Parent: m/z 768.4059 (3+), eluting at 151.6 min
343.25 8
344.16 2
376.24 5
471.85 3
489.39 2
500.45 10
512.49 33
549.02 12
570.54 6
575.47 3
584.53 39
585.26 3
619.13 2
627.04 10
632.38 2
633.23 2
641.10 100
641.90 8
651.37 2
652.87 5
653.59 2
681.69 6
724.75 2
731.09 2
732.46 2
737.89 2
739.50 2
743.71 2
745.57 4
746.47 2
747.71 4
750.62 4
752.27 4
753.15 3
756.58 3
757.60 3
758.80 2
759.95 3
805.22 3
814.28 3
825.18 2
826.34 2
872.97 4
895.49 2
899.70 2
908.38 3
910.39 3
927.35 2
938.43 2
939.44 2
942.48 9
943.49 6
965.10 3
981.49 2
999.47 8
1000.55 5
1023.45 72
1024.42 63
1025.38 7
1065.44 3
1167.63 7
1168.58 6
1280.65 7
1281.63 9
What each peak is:
343.25 → b1
500.45 → b7 2+
512.49 → y9 2+
549.02 → b8 2+
584.53 → b9 2+
641.10 → b10 2+
651.37 → b4
652.87 → y12 2+
737.89 → b12 2+
745.57 → y14 2+
908.38 → y8-H2O
942.48 → b6
943.49 → b6 isotope
999.47 → b7
1000.55 → b7 isotope
1023.45 → y9
1167.63 → b9
1168.58 → b9 isotope
1280.65 → b10
Possible peptides:
  [TMT6plex]-IPPNYQGPAIPPASFDAYR 0.90
Formula: C105[13C]4H160N25[15N]O29; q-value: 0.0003; Protein: Zinc finger protein 318 (ZNF318, Q5VUA4); Residues: 774-792; Organism: Homo sapiens; Neutral mass: 2302.196 Da

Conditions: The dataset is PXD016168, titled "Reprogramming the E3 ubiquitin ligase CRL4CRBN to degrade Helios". The origin of the sample is Homo sapiens. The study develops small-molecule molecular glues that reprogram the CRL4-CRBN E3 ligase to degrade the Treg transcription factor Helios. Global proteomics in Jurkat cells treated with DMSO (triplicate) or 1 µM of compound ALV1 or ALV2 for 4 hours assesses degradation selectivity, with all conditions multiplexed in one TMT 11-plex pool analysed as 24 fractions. Digest: trypsin. Instrument: Orbitrap Fusion Lumos (fragmentation by CID). Fragment m/z values are accurate only to about 0.5.